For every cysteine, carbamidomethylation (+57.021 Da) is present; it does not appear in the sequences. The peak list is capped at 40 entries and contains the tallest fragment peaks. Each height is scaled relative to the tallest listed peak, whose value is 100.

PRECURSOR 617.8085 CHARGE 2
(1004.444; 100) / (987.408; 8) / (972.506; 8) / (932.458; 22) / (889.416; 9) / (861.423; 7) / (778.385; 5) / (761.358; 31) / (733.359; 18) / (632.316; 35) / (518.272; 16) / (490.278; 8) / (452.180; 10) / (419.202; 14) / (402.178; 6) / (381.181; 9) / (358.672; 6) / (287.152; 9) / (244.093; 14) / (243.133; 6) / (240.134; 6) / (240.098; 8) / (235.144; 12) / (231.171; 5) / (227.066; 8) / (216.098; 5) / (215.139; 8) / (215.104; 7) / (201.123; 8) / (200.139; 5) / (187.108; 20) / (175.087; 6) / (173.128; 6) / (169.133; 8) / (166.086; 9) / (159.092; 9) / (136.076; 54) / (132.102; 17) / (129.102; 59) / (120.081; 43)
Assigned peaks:
| m/z | ion |
|---|---|
| 132.102 | y1 +L |
| 231.171 | y2 +V |
| 419.202 | b3 +FRD |
| 518.272 | b4 +V |
| 632.316 | b5 +N |
| 761.358 | b6 +E |
| 381.181 | b6++ |
| 889.416 | b7 +Q |
| 1004.444 | b8 +D |
| 287.152 | b2-NH3 |
| 402.178 | b3-NH3 |
| 987.408 | b8-NH3 |
| 490.278 | a4 |
| 733.359 | a6 |
| 861.423 | a7 |
| 187.108 | int(DV-CO) |
| 215.104 | int(DV) |
| 216.098 | int(NE-CO) |
| 244.093 | int(NE) |
| 120.081 | imm F |
Peptide call: FRDVNEQDVL (99%)
Mods: none | Calculated mass: 1233.5990 Da | Error: +2.8 ppm | Backbone bonds with an ion: 7 of 9 | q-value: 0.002 | Residues the ladder does not order: F1-D3

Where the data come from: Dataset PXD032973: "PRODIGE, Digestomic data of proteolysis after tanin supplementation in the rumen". Sample species: Medicago x varia. A protease was not used on the sample before the peptides were measured.